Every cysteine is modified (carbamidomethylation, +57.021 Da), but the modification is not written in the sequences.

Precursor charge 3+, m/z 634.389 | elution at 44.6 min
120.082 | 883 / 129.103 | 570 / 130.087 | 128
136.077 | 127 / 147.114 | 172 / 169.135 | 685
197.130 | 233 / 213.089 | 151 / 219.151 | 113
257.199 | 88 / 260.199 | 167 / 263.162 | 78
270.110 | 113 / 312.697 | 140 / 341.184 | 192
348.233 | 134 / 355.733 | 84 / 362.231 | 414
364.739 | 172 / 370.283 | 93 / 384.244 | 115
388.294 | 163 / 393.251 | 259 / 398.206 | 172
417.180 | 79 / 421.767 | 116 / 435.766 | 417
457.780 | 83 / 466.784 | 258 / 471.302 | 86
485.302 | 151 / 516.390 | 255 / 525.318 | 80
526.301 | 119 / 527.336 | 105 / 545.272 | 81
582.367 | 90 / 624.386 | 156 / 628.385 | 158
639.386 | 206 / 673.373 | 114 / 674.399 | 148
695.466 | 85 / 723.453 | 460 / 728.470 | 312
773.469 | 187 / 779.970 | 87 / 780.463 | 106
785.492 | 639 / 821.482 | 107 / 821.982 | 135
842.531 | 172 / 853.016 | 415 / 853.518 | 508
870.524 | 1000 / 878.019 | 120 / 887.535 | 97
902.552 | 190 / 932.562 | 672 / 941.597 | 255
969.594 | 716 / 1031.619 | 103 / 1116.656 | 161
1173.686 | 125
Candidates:
- PVTARVVFVFGPDKKLK | 0.99
Molecular formula: C91H149N23O21
Explained intensity: 88%
Bonds covered: 13 of 16
Stretches of unproven order: T3-R5, P12-D13
Peak annotations: 120.08 = immonium F, 129.10 = y1-H2O, 130.09 = y1-NH3, 147.11 = y1, 169.14 = a2, 197.13 = b2, 213.09 = internal PD, 257.20 = internal KK, 260.20 = y2, 263.16 = b5++, 270.11 = internal GPD, 312.70 = b6++, 341.18 = internal PDK, 355.73 = y6-H2O++, 362.23 = b7++, 364.74 = y6++, 370.28 = y3-H2O, 384.24 = y7-H2O++, 388.29 = y3, 393.25 = y7++, 398.21 = internal GPDK, 417.18 = internal FGPD, 435.77 = b8++, 457.78 = y8-H2O++, 466.78 = y8++, 485.30 = b9++, 516.39 = y4, 525.32 = b5, 582.37 = internal PDKKL, 624.39 = b6, 628.39 = parent-H2O+++, 639.39 = y11++, 723.45 = b7, 728.47 = y6, 785.49 = y7, 821.48 = b15++, 821.98 = b15++ M+1, 842.53 = a8, 853.02 = y15++, 853.52 = y15++ M+1, 870.52 = b8, 878.02 = b16++, 902.55 = y16++, 932.56 = y8, 941.60 = a9, 969.59 = b9, 1116.66 = b10, 1173.69 = b11

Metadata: Species of origin: Homo sapiens. Spectra were acquired by HCD fragmentation.